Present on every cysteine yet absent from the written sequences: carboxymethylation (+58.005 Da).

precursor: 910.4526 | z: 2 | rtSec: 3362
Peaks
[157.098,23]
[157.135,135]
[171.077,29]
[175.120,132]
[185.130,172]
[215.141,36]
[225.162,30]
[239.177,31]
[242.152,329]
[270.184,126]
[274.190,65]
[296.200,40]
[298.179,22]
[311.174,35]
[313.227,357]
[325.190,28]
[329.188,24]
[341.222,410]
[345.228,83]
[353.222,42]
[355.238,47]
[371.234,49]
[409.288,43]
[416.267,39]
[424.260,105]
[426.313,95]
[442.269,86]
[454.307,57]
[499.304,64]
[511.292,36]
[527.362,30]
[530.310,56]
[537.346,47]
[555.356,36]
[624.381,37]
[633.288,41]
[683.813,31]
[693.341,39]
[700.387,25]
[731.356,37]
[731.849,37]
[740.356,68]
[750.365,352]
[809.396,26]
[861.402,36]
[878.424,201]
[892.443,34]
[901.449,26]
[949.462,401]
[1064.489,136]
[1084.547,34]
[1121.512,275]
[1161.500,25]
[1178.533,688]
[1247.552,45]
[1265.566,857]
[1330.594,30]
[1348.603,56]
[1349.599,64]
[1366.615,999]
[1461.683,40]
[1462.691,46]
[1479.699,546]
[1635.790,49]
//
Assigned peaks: 157.098 [int(GV)] | 157.135 [a2] | 175.120 [y1] | 185.130 [b2] | 215.141 [int(LT)] | 242.152 [b3] | 270.184 [int(IGV)] | 274.190 [y2] | 313.227 [a4] | 341.222 [b4] | 345.228 [y3] | 371.234 [int(GVLT)] | 416.267 [y4] | 426.313 [a5] | 454.307 [b5] | 527.362 [a6] | 530.310 [y5] | 537.346 [b6-18] | 555.356 [b6] | 624.381 [b7-18] | 633.288 [y13^2] | 683.813 [y14^2] | 693.341 [y6] | 731.356 [y15-18^2] | 740.356 [y15^2] | 750.365 [y7] | 809.396 [y17-18^2] | 861.402 [y8-17] | 878.424 [y8] | 901.449 [parent-18^2] | 949.462 [y9] | 1064.489 [y10] | 1121.512 [y11] | 1161.500 [y12-17] | 1178.533 [y12] | 1247.552 [y13-18] | 1265.566 [y13] | 1348.603 [y14-18] | 1349.599 [y14-17] | 1366.615 [y14] | 1461.683 [y15-18] | 1462.691 [y15-18+i] | 1479.699 [y15] | 1635.790 [y17]
Possible peptides:
1. AIGVLTSGGDAQGM(diox)NAAVR - 90%
PTMs: dioxidation on M14 | Chemical formula: C73H126N24O28S | Calculated monoisotopic mass: 1818.8894 Da | Precursor mass error: +0.7 ppm | Share of listed intensity explained: 90% | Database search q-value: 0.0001 | Observed mass: 1818.891 Da | Order taken from the database: A1-I2

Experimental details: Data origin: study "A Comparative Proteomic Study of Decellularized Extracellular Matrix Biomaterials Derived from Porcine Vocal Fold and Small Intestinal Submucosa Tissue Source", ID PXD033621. Origin (species): Sus scrofa. The sample: material: small intestinal submucosa; treatment: decellularized (commercial). Proteins were digested with trypsin. Instrument | Orbitrap Fusion.